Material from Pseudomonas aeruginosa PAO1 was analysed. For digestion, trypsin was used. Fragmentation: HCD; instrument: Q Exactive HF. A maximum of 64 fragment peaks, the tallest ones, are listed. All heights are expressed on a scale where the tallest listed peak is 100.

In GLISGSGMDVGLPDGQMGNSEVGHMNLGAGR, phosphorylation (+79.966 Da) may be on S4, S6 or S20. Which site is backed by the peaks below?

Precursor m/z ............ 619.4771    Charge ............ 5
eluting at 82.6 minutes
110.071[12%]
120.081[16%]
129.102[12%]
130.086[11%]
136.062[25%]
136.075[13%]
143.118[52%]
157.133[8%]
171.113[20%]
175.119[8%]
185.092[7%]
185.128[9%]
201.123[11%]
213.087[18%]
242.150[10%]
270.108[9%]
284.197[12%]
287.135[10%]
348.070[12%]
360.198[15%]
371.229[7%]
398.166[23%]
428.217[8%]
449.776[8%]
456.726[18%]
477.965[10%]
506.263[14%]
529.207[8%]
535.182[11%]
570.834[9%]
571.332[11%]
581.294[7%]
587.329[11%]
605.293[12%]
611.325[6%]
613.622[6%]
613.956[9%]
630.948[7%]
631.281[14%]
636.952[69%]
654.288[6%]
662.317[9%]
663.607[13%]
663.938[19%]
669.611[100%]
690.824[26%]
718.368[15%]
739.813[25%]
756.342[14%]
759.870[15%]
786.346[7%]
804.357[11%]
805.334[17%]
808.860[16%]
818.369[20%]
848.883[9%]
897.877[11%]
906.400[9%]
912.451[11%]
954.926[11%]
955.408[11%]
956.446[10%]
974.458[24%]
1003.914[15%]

Localization to S20 is in line with y19(3+) at 669.611, y14(2+) at 739.813 and b11 at 974.458; localization to S6 is not. Modification at S20 explains y19(3+) at 669.611, y14(2+) at 739.813 and b11 at 974.458; modification at S4 does not. The modified residue is S20: GLISGSGMDVGLPDGQMGNS(ph)EVGHMNLGAGR.

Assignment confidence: 99%
Ion assignments: 110.071 = imm H; 143.118 = a2; 171.113 = b2; 175.119 = y1; 185.092 = int PD-28; 201.123 = int IS; 213.087 = int PD; 242.150 = int LGA; 270.108 = int PDG; 284.197 = b3; 360.198 = y4; 371.229 = b4; 398.166 = int PDGQ; 428.217 = y8(2+); 456.726 = y9(2+); 506.263 = y10(2+); 529.207 = int PDGQM; 587.329 = y6; 605.293 = y12-98(2+); 654.288 = y12(2+); 662.317 = y13-98(2+); 669.611 = y19(3+); 690.824 = y14-98(2+); 718.368 = y7; 739.813 = y14(2+); 756.342 = y15-98(2+); 805.334 = y15(2+); 818.369 = b9; 848.883 = y17-98(2+); 897.877 = y17(2+); 906.400 = y18-98(2+); 912.451 = y9; 954.926 = y19-98(2+); 956.446 = b11-18; 974.458 = b11; 1003.914 = y19(2+)